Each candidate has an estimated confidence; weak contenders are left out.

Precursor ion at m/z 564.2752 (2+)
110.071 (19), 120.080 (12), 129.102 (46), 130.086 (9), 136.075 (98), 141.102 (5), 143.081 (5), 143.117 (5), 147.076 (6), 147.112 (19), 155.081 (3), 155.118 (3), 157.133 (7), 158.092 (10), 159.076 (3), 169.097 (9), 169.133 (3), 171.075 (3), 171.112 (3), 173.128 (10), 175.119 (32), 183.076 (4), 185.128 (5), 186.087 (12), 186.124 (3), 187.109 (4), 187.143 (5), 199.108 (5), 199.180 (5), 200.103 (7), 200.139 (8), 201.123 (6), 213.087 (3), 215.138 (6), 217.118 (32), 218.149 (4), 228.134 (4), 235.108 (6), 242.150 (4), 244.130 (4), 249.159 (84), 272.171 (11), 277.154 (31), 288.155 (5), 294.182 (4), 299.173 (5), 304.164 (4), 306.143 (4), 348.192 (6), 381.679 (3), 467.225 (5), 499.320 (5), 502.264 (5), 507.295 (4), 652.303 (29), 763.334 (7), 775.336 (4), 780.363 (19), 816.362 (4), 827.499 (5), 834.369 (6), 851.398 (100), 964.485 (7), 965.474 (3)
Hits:
1) YIAQGQYER [confident]
Calculated mass: 1126.5407 Da | Precursor mass error: -4.3 ppm | Share of listed intensity explained: 59% | Backbone bonds with an ion: 7 of 8 | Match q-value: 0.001 | Observed mass: 1126.536 Da | Termini: one end was not made by the enzyme
Matched peaks: 136.08 imm Y; 157.13 int(IA-CO); 158.09 y1-NH3; 175.12 y1; 185.13 int(IA); 186.09 int(QG); 200.10 int(AQ); 249.16 a2; 277.15 b2; 304.16 y2; 348.19 b3; 381.68 y6-H2O++; 467.23 y3; 652.30 y5; 763.33 y6-NH3; 780.36 y6; 834.37 y7-NH3; 851.40 y7; 964.49 y8

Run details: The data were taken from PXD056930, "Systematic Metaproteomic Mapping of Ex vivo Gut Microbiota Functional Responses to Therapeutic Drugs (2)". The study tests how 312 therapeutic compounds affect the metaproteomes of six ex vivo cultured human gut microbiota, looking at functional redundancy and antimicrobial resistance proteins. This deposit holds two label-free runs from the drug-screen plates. Experimental condition: organism: human gut metagenome; material: feces (ex vivo cultured gut microbiota). Cleaved with trypsin. Fragmentation was carried out by HCD, with Orbitrap Exploris 480 as the instrument.